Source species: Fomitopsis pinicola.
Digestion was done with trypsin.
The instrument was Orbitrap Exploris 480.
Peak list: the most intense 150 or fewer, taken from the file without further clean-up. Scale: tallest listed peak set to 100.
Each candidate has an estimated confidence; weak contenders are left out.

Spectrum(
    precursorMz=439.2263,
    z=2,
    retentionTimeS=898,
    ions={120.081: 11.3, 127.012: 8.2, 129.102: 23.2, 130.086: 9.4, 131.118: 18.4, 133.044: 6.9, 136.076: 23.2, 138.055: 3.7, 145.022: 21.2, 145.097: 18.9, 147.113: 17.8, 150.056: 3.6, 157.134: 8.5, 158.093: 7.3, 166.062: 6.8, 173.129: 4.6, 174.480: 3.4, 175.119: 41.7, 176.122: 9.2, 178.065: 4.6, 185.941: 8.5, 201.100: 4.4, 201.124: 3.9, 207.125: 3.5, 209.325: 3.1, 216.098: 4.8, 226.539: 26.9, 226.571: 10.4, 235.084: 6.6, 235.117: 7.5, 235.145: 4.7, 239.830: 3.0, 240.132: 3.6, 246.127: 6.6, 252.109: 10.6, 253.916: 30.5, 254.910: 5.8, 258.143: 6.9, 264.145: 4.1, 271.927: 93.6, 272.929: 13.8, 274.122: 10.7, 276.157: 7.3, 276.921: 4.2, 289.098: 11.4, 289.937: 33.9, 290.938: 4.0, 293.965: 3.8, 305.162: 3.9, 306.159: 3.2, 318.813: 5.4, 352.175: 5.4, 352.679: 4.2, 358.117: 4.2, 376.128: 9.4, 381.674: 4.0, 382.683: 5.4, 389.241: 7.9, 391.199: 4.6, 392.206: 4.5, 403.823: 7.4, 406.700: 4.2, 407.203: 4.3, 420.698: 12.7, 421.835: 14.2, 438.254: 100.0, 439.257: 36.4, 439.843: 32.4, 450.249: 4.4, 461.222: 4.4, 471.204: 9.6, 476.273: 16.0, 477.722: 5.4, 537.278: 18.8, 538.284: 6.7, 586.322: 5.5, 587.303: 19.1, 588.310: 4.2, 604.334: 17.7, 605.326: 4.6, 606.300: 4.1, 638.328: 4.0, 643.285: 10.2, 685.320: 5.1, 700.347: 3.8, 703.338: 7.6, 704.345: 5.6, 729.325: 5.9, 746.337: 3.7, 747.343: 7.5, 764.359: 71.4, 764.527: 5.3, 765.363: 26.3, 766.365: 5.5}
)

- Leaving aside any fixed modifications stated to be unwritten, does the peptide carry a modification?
  Yes. Reportable: carbamidomethylation on C2.

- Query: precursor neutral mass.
  The neutral mass is 876.438 Da, from (m/z − 1.00728) × 2.

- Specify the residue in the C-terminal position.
  The residue is lysine (K).

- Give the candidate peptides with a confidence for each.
  1. IC(cam)QSLEK [firm]

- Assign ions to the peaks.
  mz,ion
129.102,y1-H2O+
130.086,y1-NH3+
133.044,immonium C(cam)
147.113,y1+
246.127,a2+
258.143,y2-H2O+
274.122,b2+
276.157,y2+
358.117,int C(cam)QS-H2O
376.128,int C(cam)QS
382.683,y6++
389.241,y3+
471.204,b4-H2O+
476.273,y4+
586.322,y5-H2O+
587.303,y5-NH3+
588.310,y5-NH3+ 13C
604.334,y5+
747.343,y6-NH3+
764.359,y6+
765.363,y6+ 13C
766.365,y6+ 13C2

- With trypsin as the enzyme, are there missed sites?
  No missed sites.

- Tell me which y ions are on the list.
  y1, y2, y3, y4, y5 and y6.